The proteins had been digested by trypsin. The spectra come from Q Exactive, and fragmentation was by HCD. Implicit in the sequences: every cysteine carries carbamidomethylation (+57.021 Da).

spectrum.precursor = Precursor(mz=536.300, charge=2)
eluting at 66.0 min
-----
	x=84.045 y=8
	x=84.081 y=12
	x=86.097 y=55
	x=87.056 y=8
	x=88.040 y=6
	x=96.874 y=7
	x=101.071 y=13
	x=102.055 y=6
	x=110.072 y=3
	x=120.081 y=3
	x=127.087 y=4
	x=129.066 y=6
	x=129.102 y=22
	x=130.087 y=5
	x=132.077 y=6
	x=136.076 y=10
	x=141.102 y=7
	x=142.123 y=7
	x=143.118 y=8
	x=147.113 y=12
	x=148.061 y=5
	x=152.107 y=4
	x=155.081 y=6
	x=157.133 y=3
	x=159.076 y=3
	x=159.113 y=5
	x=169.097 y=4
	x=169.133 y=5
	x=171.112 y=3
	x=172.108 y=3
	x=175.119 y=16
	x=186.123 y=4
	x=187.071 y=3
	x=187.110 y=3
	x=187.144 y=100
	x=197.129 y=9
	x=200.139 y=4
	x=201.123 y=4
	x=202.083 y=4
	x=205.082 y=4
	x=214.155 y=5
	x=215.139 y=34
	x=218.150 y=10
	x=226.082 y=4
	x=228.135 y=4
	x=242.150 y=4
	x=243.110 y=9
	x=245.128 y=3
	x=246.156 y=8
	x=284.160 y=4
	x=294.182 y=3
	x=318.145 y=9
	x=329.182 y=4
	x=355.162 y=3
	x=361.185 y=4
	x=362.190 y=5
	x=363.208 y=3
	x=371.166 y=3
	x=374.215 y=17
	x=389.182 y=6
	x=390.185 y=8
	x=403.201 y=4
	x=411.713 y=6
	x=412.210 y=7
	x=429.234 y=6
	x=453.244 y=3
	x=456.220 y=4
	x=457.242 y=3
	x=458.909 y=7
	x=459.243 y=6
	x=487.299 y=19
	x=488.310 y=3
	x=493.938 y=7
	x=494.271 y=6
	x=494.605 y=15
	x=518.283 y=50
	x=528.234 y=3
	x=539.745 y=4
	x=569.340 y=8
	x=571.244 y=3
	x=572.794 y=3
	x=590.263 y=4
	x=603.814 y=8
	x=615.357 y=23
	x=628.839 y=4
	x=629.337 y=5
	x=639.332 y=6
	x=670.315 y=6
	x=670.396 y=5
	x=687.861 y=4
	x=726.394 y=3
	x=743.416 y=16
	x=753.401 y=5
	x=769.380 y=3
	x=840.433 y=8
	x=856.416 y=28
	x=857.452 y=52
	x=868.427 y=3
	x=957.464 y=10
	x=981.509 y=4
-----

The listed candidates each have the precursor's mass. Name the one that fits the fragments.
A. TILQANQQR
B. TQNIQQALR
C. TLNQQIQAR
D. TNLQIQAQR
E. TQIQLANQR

Answer: C

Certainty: 0.99
Ions assigned: 175.119 -> y1 +R | 246.156 -> y2 +A | 374.215 -> y3 +Q | 487.299 -> y4 +I | 615.357 -> y5 +Q | 743.416 -> y6 +Q | 857.452 -> y7 +N | 429.234 -> y7 2+ | 215.139 -> b2 +TL | 329.182 -> b3 +N | 457.242 -> b4 +Q | 726.394 -> y6-NH3 | 840.433 -> y7-NH3 | 197.129 -> b2-H2O | 187.144 -> a2 | 200.139 -> LN-CO internal | 214.155 -> QI-CO internal | 228.135 -> LN internal | 242.150 -> QI internal | 243.110 -> NQ internal | 371.166 -> NQQ internal | 84.045 -> immonium Q-NH3 | 86.097 -> immonium L/I | 87.056 -> immonium N | 101.071 -> immonium Q